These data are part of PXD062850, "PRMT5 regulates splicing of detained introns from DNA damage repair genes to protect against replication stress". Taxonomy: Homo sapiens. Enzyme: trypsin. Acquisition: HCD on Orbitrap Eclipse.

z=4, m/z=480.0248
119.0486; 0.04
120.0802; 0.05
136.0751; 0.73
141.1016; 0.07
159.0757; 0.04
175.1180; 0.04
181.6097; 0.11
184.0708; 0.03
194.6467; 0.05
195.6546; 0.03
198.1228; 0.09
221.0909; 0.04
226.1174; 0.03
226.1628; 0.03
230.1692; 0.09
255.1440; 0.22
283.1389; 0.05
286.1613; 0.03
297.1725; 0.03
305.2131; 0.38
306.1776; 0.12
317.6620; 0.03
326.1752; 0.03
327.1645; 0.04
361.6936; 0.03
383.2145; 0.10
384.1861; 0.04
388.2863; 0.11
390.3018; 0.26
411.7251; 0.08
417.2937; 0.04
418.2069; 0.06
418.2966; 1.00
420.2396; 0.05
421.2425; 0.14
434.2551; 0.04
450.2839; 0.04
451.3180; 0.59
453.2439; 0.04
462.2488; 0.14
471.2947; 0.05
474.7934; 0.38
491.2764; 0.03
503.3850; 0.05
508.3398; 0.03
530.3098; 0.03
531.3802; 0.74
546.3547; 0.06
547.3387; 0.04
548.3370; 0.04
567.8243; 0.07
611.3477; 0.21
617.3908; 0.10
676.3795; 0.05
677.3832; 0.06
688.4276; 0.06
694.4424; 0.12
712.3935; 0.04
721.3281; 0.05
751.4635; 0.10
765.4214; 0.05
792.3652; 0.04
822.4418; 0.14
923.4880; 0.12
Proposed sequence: (+304.21)-IIYGGSVTGAT(-18.01)C(+57.02)K(+304.21) (leaning)
Annotated peaks: {"136.0751": "imm(Y)", "159.0757": "TG internal", "221.0909": "YG internal", "226.1628": "y_1++", "305.2131": "intact tag", "306.1776": "y_2++", "383.2145": "y_4++", "390.3018": "a_1", "411.7251": "y_5++", "418.2966": "b_1", "451.3180": "y_1", "453.2439": "y_6-H2O++", "462.2488": "y_6++", "503.3850": "a_2", "531.3802": "b_2", "611.3477": "y_2", "676.3795": "y_3-H2O", "694.4424": "b_3", "751.4635": "b_4", "765.4214": "y_4", "822.4418": "y_5", "923.4880": "y_6"}